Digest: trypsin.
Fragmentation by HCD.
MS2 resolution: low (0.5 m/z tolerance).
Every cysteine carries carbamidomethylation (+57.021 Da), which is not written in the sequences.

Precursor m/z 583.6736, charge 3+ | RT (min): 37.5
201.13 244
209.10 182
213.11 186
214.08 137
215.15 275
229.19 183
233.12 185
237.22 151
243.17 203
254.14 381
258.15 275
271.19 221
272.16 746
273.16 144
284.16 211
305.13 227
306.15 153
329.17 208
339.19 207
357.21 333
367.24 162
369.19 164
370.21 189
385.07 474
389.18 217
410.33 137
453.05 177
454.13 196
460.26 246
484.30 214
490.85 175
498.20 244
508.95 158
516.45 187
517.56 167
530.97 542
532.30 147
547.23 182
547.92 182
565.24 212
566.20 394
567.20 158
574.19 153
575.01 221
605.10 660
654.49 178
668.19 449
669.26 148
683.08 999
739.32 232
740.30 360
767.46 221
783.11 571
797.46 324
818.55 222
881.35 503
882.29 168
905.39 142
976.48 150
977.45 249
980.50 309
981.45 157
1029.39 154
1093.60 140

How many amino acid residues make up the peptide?
Peptide length = 18 residues.

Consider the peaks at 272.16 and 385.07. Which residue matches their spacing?
A residue mass of 113.08, that of leucine or isoleucine (L/I), matches the observed gap of 112.91.

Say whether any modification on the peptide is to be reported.
Nope.

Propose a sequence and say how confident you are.
LASLGVDLVNVHAAGGKK
Confidence in the match: 99%

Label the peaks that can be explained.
[(254.14, "b3-H2O"), (272.16, "b3"), (367.24, "b4-H2O"), (385.07, "b4"), (389.18, "y4"), (460.26, "y5"), (490.85, "y10 2+"), (530.97, "y6"), (547.23, "y11 2+"), (605.10, "y12 2+"), (654.49, "y13 2+"), (668.19, "y7"), (669.26, "y7 isotope"), (683.08, "y14 2+"), (739.32, "y15 2+"), (767.46, "y8"), (783.11, "y16 2+"), (818.55, "y17 2+"), (881.35, "y9"), (882.29, "y9 isotope"), (980.50, "y10"), (981.45, "y10 isotope"), (1093.60, "y11")]

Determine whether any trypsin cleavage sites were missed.
The enzyme failed to cut after K17, giving a count of 1.

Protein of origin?
Orotidine 5'-phosphate decarboxylase (pyrF, P25971), residues 77 to 94.

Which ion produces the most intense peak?
m/z 683.08 corresponds to y14 2+, i.e. the last 14 residues (GVDLVNVHAAGGKK), charge 2+.

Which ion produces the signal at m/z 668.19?
The peak at m/z 668.19 is the ion y7, which here means the last 7 residues (HAAGGKK), charge 1+.